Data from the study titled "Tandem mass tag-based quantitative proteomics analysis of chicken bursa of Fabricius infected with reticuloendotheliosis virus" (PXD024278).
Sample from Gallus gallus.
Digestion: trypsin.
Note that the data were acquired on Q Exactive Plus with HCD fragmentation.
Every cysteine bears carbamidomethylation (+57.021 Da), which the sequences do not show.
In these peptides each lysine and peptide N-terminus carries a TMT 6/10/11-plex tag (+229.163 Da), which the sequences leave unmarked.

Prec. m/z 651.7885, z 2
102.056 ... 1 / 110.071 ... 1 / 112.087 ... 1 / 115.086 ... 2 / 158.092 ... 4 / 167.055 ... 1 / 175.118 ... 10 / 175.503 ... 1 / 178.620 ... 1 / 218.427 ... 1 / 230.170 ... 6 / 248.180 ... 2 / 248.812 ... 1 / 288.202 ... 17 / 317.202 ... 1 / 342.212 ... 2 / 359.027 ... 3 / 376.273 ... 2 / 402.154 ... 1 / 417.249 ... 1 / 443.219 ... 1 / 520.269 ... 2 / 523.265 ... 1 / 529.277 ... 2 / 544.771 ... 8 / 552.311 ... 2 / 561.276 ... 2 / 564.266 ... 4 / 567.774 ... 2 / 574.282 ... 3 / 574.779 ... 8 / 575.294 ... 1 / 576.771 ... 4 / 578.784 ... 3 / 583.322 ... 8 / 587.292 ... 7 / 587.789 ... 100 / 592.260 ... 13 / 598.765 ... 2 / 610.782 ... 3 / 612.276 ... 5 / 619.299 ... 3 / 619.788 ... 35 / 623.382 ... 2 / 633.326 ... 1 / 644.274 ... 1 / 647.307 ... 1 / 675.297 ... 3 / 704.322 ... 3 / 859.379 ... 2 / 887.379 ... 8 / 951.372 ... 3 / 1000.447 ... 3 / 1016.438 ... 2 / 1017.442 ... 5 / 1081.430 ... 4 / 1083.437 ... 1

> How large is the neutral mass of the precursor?
Multiplying (m/z − 1.00728) by 2 gives a neutral mass of 1301.562 Da.

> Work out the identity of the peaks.
619.788: prec-CH4SO^2
288.202: y2
592.260: b3
175.118: y1
230.170: intact tag
564.266: a3
158.092: y1-NH3
675.297: b4-CH4SO
951.372: b6-CH4SO
102.056: Imm-E
417.249: y3
317.202: b1
112.087: Imm-R-NH3

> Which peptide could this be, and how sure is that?
SCDM(ox)M(ox)ELR
Confidence: high, 99%